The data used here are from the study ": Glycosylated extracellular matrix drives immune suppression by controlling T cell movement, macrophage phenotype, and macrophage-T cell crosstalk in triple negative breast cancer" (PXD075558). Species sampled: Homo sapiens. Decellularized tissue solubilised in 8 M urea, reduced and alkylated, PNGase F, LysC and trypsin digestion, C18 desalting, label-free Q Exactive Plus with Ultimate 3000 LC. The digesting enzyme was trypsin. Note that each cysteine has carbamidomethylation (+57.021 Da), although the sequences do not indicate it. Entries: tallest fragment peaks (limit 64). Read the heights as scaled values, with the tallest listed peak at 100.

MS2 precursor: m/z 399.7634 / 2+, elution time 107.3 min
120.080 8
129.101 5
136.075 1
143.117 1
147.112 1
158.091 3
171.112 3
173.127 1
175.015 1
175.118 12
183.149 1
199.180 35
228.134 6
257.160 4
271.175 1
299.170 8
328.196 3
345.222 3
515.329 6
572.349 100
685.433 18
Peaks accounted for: {"y1": 175.118, "y3": 345.222, "y5": 515.329, "y6": 572.349, "y7": 685.433, "y1-NH3": 158.091, "y2-NH3": 257.160, "y3-NH3": 328.196, "a2": 199.180, "internal LG-CO": 143.117, "internal LG": 171.112, "internal LGG": 228.134, "internal GGLA": 299.170}
Ranking:
1) LLGGLAVR: 0.90
Calculated mass: 797.5123 Da; Mass error: -0.1 ppm; Share of listed intensity explained: 91%; Cleavages seen: 5 of 7; Stretches of unproven order: G4-L5, A6-V7